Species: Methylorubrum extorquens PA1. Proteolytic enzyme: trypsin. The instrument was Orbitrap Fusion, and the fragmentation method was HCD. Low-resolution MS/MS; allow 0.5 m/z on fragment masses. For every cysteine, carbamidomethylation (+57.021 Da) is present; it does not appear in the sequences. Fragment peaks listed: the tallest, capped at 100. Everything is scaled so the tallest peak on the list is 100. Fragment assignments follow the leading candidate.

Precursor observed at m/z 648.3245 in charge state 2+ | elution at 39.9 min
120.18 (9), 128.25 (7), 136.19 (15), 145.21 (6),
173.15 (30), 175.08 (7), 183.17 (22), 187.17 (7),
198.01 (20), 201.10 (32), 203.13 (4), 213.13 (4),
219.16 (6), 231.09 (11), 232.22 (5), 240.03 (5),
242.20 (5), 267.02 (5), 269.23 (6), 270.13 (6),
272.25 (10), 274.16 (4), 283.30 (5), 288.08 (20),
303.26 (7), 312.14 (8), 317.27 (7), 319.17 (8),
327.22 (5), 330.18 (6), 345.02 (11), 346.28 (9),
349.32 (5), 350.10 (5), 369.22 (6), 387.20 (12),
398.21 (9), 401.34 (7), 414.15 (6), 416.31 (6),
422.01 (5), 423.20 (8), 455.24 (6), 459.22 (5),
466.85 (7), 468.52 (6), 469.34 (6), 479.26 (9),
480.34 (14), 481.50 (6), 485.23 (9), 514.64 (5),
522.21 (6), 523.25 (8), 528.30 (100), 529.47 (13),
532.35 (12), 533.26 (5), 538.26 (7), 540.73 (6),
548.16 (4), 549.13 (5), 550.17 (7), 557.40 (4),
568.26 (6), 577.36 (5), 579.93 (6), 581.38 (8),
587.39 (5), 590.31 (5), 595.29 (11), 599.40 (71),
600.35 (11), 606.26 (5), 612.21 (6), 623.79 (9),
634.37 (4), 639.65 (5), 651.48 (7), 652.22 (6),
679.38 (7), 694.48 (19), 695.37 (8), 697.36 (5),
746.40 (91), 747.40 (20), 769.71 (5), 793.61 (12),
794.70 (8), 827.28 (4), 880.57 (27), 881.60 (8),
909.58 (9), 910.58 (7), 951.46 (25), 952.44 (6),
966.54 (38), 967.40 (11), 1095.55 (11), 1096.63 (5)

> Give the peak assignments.
120.18 [Imm-F] | 136.19 [Imm-Y] | 173.15 [a2] | 175.08 [y1] | 183.17 [b2-H2O] | 201.10 [b2] | 303.26 [y3] | 312.14 [b3-H2O] | 330.18 [b3] | 369.22 [b4-H2O] | 387.20 [b4] | 522.21 [a5] | 528.30 [y5] | 529.47 [y5 isotope] | 532.35 [b5-H2O] | 550.17 [b5] | 581.38 [y6-H2O] | 599.40 [y6] | 600.35 [y6 isotope] | 679.38 [b6-H2O] | 697.36 [b6] | 746.40 [y7] | 747.40 [y7 isotope] | 909.58 [y8] | 966.54 [y9] | 967.40 [y9 isotope] | 1095.55 [y10] | 1096.63 [y10 isotope]

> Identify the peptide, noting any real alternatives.
VTEGYFAPQAGR (confidence 0.99)

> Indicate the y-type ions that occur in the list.
y1, y3, y5, y6, y7, y8, y9 and y10.

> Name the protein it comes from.
CYTH domain-containing protein (TK0001_5342, A0A2N9AX98), residues 26 to 37; the same sequence is also encoded elsewhere (other genes: 1).

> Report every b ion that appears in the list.
b2, b3, b4, b5 and b6.